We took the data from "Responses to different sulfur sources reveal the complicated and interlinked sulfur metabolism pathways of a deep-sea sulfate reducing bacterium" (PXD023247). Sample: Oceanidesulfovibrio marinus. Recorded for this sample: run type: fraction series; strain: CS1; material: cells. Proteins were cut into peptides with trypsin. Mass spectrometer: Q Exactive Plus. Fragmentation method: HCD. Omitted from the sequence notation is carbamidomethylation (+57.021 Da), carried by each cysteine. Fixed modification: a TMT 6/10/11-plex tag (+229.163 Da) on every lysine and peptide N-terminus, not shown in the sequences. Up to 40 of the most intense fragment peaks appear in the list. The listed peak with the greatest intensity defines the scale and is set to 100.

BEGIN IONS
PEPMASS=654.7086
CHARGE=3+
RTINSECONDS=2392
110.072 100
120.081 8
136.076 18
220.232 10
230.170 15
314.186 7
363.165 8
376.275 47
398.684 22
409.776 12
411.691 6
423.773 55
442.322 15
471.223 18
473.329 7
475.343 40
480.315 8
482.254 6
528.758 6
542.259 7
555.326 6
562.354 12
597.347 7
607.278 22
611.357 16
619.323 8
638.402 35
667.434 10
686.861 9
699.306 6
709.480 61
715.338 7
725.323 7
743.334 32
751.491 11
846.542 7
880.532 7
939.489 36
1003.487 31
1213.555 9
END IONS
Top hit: LVPVAHLPTGEPIM[+15.9949]SR
Match probability: 90%
Competing matches: none
PTMs: oxidation on M14; Chemical formula: C85[13C]4H149N22[15N]O24S; Precursor error: +3.5 ppm; Cleavages seen: 5 of 15; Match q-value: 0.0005
Fragment matches: 619.323 is y5; 1003.487 is y9; 442.322 is b2; 709.480 is b5; 846.542 is b6; 423.773 is b6 2+; 480.315 is b7 2+; 555.326 is y5-CH4SO; 939.489 is y9-CH4SO; 110.072 is immonium H; 230.170 is whole tag
Likely interfering peptide: HDCTPPFEIYVK (3+), giving 376.275 is y1; 475.343 is y2; 482.254 is b2; 743.334 is b4; 751.491 is y4; 880.532 is y5; 1213.555 is b8